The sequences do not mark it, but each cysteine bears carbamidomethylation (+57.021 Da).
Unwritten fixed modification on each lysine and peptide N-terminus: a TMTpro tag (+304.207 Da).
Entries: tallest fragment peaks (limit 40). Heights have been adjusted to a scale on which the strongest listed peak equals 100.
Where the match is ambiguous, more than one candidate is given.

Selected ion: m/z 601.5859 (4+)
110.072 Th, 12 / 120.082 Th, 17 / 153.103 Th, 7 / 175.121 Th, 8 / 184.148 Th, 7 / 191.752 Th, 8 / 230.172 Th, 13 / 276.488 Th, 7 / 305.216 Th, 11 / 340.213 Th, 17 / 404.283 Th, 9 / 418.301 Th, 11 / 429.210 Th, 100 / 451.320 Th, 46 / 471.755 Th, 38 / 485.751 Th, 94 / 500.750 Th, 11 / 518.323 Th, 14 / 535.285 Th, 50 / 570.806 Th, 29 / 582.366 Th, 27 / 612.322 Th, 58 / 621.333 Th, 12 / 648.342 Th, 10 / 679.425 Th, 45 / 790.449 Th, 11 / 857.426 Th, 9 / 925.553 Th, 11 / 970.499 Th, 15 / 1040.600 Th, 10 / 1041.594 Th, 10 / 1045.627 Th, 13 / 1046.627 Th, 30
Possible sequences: {"HNADDIVATALAVEPMK": 0.99}
Molecular formula: C93[13C]14H177N23[15N]4O32S | Monoisotopic mass: 2402.3125 Da | Matched intensity: 71% | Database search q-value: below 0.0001 | Precursor neutral mass: 2402.314 Da | Order not shown by the fragments: H1-D5, A10-E14
Peak labels:
110.072	H immonium
305.216	cleaved tag
340.213	y3^2
429.210	b5^2
451.320	y1
485.751	b6^2
535.285	b7^2
570.806	b8^2
582.366	y2
612.322	b9-18^2
621.333	b9^2
648.342	b10-17^2
679.425	y3
790.449	y4-18
857.426	b5
970.499	b6

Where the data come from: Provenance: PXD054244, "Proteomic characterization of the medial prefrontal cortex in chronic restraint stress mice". organism=Mus musculus. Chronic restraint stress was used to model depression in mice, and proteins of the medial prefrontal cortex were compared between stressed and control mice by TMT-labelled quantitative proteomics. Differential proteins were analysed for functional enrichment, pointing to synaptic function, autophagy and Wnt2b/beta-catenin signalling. Conditions of this sample: material: medial prefrontal cortex. The digest was prepared with trypsin. MS used: Orbitrap Fusion Lumos.